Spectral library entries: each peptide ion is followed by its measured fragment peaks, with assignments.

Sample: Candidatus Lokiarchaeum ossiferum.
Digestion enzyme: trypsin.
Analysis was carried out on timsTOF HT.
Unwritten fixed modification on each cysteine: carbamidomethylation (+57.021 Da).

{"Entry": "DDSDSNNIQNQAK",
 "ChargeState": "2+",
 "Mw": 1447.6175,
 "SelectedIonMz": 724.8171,
 "moz": [300.081, 316.120, 319.095, 328.196, 345.097, 346.206, 386.128, 397.096, 414.124, 460.253, 460.263, 461.174, 473.158, 474.144, 488.178, 502.149, 508.768, 532.686, 557.761, 563.262, 565.208, 566.777, 567.725, 571.284, 573.148, 582.119, 587.777, 588.307, 589.294, 593.266, 600.789, 609.775, 609.783, 609.796, 629.795, 630.174, 653.225, 667.231, 673.788, 693.251, 698.310, 698.802, 701.382, 701.400, 701.408, 703.814, 707.789, 713.213, 716.309, 727.391, 731.210, 748.240, 788.312, 802.232, 815.442, 843.310, 844.294, 861.323, 929.477, 939.317, 1016.506, 1131.554, 1201.543, 1201.557],
 "RelativeIntensity": [8, 8, 9, 20, 9, 10, 12, 10, 20, 35, 13, 13, 8, 12, 14, 11, 9, 11, 22, 11, 10, 9, 9, 20, 8, 9, 11, 100, 8, 11, 26, 15, 9, 20, 13, 10, 12, 9, 9, 10, 9, 9, 15, 15, 10, 9, 20, 10, 29, 10, 10, 22, 8, 12, 15, 21, 11, 15, 22, 11, 29, 9, 8, 11],
 "label": ["b3-H2O", "", "", "y3-H2O", "", "y3", "", "", "", "y4", "", "", "", "", "", "b5-H2O", "y9²⁺", "", "y10-NH3²⁺", "", "", "", "", "y5-NH3", "", "", "", "y5", "", "", "y11-H2O²⁺", "", "y11²⁺", "", "", "", "", "", "", "", "", "", "", "y6", "", "", "", "", "p-NH3²⁺", "", "b7-NH3", "b7", "", "", "y7", "b8-H2O", "b8-NH3", "b8", "y8", "", "y9", "y10", "y11-NH3", ""]}
Probability: 99%